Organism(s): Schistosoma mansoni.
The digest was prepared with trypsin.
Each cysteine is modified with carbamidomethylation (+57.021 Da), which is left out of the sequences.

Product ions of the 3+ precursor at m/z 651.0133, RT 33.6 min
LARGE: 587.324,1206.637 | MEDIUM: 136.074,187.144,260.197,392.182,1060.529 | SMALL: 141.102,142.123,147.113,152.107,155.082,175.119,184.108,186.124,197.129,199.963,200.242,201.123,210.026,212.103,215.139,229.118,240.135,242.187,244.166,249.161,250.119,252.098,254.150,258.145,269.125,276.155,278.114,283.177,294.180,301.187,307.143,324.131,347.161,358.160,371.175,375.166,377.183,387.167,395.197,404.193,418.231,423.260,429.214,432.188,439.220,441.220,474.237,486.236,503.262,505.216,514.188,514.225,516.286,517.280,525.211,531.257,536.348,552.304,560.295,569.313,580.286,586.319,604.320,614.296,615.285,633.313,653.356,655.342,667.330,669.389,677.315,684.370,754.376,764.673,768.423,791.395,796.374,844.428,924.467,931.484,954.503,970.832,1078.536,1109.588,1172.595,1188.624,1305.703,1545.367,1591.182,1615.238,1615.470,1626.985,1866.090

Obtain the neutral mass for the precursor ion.
Applying (m/z − 1.00728) × 3 yields 1950.018 Da.

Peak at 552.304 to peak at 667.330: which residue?
Gap 115.026: aspartate (D), residue mass 115.027.

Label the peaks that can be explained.
  147.113 y1 +K
  276.155 y2 +E
  439.220 y3 +Y
  552.304 y4 +L
  667.330 y5 +D
  796.374 y6 +E
  924.467 y7 +K
  1109.588 y9 +GK
  1206.637 y10 +P
  1305.703 y11 +V
  653.356 y11²⁺
  215.139 b2 +IT
  258.145 y2-H2O
  1188.624 y10-H2O
  197.129 b2-H2O
  254.150 b3-H2O
  187.144 a2
  244.166 a3
  269.125 internal-GPN
  283.177 internal-PGK
  358.160 internal-EDL
  375.166 internal-PNY
  377.183 internal-NYV
  392.182 internal-DLY
  432.188 internal-GPNY
  474.237 internal-PNYV
  655.342 internal-PGKKED
  136.074 Imm-Y

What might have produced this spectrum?
ITGPNYVPGKKEDLYEK
Estimated confidence: 0.99
Alternatives: none